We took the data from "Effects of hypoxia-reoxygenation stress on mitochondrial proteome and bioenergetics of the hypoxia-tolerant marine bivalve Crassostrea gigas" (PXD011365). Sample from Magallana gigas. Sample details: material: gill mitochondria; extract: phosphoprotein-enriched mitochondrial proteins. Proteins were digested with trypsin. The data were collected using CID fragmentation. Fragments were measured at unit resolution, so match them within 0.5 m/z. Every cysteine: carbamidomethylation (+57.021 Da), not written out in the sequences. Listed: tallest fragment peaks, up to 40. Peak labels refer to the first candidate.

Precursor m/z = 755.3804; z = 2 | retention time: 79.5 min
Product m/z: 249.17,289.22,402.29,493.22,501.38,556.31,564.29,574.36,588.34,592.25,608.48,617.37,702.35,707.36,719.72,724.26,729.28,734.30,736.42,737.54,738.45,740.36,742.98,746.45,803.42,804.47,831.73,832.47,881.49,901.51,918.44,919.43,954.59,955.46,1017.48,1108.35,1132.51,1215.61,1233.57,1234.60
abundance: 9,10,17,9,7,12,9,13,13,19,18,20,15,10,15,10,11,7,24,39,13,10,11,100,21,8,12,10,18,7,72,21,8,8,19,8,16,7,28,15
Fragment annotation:
a2+: 249.17
y2+: 289.22
y3+ or y7++: 402.29
b4+: 493.22
y4+: 501.38
a5+: 564.29
b5-H2O+: 574.36
y5+: 588.34
b5+: 592.25
y11-H2O++: 608.48
y11++: 617.37
y6+: 702.35
b6+: 707.36
p-H2O++: 746.45
y7+: 803.42
y7+ M+1: 804.47
y8-NH3+: 901.51
y8+: 918.44
y8+ M+1: 919.43
y9+: 1017.48
b10+: 1108.35
y10+: 1132.51
y11-H2O+: 1215.61
y11+: 1233.57
y11+ M+1: 1234.60
Assignment: YLTDVDTNSVINR
Estimated confidence: 99%
Modifications: none
Precursor error: -0.6 ppm
Share of listed intensity explained: 70%
Cleavages seen: 10 of 12
Neutral mass: 1508.746 Da